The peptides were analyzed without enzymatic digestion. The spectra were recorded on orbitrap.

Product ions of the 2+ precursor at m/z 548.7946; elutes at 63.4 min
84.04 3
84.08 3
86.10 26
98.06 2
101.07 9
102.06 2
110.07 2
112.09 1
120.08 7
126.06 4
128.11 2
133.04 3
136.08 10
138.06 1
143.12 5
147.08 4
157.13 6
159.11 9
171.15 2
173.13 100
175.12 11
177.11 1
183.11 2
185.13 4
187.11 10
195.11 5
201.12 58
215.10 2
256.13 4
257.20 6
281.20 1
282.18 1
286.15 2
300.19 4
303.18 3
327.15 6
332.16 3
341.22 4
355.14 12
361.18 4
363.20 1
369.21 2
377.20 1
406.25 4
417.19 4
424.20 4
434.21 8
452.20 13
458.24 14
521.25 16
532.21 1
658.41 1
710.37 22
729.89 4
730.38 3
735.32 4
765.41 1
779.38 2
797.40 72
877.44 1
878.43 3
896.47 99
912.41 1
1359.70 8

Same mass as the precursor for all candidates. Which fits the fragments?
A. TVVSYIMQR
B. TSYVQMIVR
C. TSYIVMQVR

Answer: A, TVVSYIMQR. Matched b and y ions stand at 7 for A, 1 for B and 1 for C.

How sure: 99%
Peak assignments:
y1+ 175.12
y2+ 303.18
y5+ 710.37
y6+ 797.40
y7+ 896.47
b2+ 201.12
b3+ 300.19
y2-NH3+ 286.15
y3-NH3+ 417.19
b2-H2O+ 183.11
b3-H2O+ 282.18
b4-H2O+ 369.21
a2+ 173.13
int VS-CO 159.11
int VS 187.11
imm. Q-NH3 84.04
imm. L/I 86.10
imm. Q 101.07
imm. R-NH3 112.09
imm. Y 136.08